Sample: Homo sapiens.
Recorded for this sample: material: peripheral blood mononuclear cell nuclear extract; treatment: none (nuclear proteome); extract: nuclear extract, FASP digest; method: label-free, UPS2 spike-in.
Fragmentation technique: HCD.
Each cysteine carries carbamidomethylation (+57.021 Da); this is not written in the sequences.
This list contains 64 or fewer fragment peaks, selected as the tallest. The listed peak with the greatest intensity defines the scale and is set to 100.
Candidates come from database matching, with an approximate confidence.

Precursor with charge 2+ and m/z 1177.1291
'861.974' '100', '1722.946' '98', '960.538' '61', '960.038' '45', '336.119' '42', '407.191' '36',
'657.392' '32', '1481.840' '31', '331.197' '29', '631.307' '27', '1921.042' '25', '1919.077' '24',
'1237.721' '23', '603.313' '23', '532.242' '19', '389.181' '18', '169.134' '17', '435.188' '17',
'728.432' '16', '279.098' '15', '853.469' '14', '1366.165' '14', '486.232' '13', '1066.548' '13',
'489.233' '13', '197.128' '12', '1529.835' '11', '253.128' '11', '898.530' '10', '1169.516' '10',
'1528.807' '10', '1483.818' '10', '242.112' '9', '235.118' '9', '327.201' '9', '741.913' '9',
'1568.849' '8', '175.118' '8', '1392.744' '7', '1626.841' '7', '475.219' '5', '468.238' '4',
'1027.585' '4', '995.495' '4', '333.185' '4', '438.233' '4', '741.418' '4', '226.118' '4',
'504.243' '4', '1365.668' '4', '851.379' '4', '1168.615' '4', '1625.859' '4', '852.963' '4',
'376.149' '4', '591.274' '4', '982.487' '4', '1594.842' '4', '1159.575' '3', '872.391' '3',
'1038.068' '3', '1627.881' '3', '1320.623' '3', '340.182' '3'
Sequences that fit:
1) YDGVPVPGSPFPLEAVAPTKPSK (confidence 0.99)
Elemental formula: C110H169N25O32; Bond coverage: 13 of 22; Protein's organism: Homo sapiens; Order taken from the database: Y1-D2, P7-G8, P10-F11, P12-L13, A15-V16, P18-K20, P21-K23
Assignments: int VP-CO = 169.134, int VP = 197.128, int PGS = 242.112, b2 = 279.098, int PTK = 327.201, y3 = 331.197, b3 = 336.119, int GSPF = 389.181, a4 = 407.191, b4 = 435.188, int PVPGS = 438.233, int PGSPF = 486.232, a5 = 504.243, b5 = 532.242, a6 = 603.313, b6 = 631.307, y6 = 657.392, y7 = 728.432, y14^2+ = 741.418, y17-H2O^2+ = 852.963, y17-NH3^2+ = 853.469, y17^2+ = 861.974, y9 = 898.530, y19^2+ = 960.038, y19^2+ isotope = 960.538, y10 = 1027.585, y21^2+ = 1038.068, precursor-NH3^2+ = 1168.615, y12 = 1237.721, y14 = 1481.840, y15 = 1568.849, y17 = 1722.946, y19 = 1919.077